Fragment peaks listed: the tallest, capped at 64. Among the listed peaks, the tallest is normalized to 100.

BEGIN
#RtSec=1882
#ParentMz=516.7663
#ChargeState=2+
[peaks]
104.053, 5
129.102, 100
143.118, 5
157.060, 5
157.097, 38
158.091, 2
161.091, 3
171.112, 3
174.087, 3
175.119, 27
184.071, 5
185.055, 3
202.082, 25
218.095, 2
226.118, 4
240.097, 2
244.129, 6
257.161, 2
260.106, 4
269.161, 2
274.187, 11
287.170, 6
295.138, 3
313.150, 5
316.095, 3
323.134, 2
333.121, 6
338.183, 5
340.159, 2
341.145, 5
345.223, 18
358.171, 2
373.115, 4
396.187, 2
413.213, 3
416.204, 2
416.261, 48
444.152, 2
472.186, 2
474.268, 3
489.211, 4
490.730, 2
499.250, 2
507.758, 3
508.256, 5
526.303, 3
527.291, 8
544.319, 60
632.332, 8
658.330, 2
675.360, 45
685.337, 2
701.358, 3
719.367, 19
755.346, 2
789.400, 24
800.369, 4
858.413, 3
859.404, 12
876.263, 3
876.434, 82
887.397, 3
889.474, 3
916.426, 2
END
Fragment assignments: 175.119 (y1); 274.187 (y2); 345.223 (y3); 416.261 (y4); 544.319 (y5); 675.360 (y6); 338.183 (y6++); 789.400 (y7); 876.434 (y8); 157.097 (b2); 244.129 (b3); 358.171 (b4); 489.211 (b5); 858.413 (b9); 158.091 (y1-NH3); 257.161 (y2-NH3); 527.291 (y5-NH3); 658.330 (y6-NH3); 859.404 (y8-NH3); 226.118 (b3-H2O); 340.159 (b4-H2O); 341.145 (b4-NH3); 472.186 (b5-NH3); 129.102 (a2); 507.758 (p-H2O++); 508.256 (p-NH3++); 143.118 (internal AV-CO); 171.112 (internal AV); 174.087 (internal SN-CO); 184.071 (internal SN-H2O); 202.082 (internal SN); 260.106 (internal MQ); 333.121 (internal SNM); 104.053 (imm(M))
Ranking:
1. GVSNMQAAVR (99%)
Modified residues: none
Chemical formula: C41H73N15O14S
Calculated mass: 1031.5182 Da
Precursor mass error: -0.2 ppm
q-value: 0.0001

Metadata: Species: Marchantia polymorpha. Sample conditions: run type: fraction series; material: thallus with rhizoids; pooled conditions: Tak-1, Tak-2, Mpfer-1, Mpmri-1; extract: strong cation exchange fractionation; fraction: SCX fraction 6. Protein cleavage by trypsin. Fragment spectra were generated by HCD and measured on Q Exactive Plus.